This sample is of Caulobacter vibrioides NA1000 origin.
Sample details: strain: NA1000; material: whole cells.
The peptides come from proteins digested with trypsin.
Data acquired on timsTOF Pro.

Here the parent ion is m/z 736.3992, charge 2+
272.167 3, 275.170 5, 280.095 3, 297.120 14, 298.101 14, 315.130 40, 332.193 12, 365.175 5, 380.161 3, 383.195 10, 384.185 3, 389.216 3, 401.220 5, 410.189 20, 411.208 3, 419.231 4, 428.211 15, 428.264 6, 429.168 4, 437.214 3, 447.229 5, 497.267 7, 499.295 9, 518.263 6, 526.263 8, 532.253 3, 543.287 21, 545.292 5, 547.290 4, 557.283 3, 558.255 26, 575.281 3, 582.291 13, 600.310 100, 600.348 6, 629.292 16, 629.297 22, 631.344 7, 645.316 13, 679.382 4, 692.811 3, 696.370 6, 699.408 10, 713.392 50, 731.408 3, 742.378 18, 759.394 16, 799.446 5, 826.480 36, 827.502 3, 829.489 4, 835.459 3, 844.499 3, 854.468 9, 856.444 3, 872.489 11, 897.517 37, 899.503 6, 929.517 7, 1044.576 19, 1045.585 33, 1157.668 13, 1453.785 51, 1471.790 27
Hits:
1) QGEIFALLGPNGAGK (confidence 0.99)
Mods: none
Calculated mass: 1470.7831 Da
Cleavages seen: 9 of 14
Source protein: ABC transporter ATP-binding protein (CCNA_03483, A0A0H3CCD9)
Neutral mass: 1470.784 Da
Identified fragments: 275.170 (y3); 297.120 (b3-H2O); 298.101 (b3-NH3); 315.130 (b3); 332.193 (y4); 428.211 (b4); 526.263 (y6-NH3); 543.287 (y6); 547.290 (a5); 558.255 (b5-NH3); 575.281 (b5); 600.310 (y7); 629.292 (b6-NH3); 696.370 (y8-NH3); 713.392 (y8); 731.408 (a7); 742.378 (b7-NH3); 759.394 (b7); 826.480 (y9); 854.468 (b8-H2O); 872.489 (b8); 897.517 (y10); 929.517 (b9); 1044.576 (y11); 1157.668 (y12); 1471.790 (p)